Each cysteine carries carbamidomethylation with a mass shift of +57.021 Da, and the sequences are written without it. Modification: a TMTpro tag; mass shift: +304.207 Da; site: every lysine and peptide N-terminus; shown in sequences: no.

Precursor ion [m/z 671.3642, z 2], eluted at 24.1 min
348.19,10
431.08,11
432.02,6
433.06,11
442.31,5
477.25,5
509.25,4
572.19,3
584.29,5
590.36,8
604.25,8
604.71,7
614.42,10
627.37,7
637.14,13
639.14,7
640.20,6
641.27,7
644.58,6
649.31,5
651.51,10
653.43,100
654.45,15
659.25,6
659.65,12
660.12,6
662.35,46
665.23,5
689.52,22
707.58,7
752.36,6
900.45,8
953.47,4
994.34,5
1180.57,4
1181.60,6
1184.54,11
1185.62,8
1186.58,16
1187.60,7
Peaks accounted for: y8 (900.45), b1 +H (442.31), b6 (953.47), y5-NH3 (572.19), p-H2O^2+ (662.35)
Proposed peptides:
1. HSSHAELTR (strong)
Elemental formula: C50[13C]7H93N17[15N]2O18
Theoretical neutral mass: 1340.7122 Da
Intensity explained: 15%
Bonds covered: 2 of 8
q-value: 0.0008
From protein: Myo-inositol 2-dehydrogenase (KY5_0161c, A0A291Q0G0)
Organism: Streptomyces formicae

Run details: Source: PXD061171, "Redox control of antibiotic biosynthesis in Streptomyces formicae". Material from Streptomyces formicae was analysed. Sample conditions: material: whole-cell biomass; medium: SFM agar; time: 5 days growth. The enzyme used for digestion was trypsin. The measurements used Orbitrap Eclipse as the mass spectrometer and CID for fragmentation. Fragment masses are of low resolution, good to about 0.5 m/z.